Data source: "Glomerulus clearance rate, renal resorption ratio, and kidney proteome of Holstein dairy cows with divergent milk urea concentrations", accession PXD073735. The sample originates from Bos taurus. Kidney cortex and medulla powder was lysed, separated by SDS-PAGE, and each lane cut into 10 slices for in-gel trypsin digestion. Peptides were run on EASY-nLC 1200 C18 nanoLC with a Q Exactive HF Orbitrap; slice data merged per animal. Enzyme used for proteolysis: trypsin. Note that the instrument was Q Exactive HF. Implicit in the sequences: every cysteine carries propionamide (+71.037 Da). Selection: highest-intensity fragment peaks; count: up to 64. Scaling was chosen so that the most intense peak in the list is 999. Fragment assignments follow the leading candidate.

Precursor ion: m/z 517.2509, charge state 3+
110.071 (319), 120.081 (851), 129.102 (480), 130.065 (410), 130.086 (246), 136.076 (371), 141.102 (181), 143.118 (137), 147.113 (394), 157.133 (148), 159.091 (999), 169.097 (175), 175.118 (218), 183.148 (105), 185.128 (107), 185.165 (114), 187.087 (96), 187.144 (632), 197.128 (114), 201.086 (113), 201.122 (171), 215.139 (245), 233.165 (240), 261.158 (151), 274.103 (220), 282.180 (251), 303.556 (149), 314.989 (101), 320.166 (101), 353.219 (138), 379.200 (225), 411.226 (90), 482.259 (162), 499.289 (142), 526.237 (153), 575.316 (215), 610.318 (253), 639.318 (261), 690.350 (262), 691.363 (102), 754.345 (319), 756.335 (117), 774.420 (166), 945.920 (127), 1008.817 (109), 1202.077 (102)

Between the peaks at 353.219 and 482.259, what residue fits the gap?
The distance between the peaks is 129.040, which fits the residue mass of glutamate (E), 129.043.

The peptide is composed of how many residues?
13 residues.

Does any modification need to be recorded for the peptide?
Yes, the peptide bears oxidation on M10.

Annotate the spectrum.
147.113,y1
379.200,y3
526.237,y4
639.318,y5
320.166,y5^2
754.345,y6
169.097,b2
282.180,b3
353.219,b4
482.259,b5
610.318,b6
129.102,y1-H2O
130.086,y1-NH3
690.350,y6-CH4SO
141.102,a2
159.091,immonium W

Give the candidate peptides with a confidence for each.
1. APLAEQWDLM[Oxidation]TMK	98%

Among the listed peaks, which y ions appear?
y1, y3, y4, y5 and y6.

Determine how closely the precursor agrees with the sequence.
That is an error of -0.5 ppm, since the calculated m/z is 517.2512.

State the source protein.
Amine oxidase [flavin-containing] B (MAOB, P56560), residues 137 to 149.

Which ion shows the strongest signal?
Assignment for m/z 159.091: immonium W, i.e. the immonium ion of tryptophan.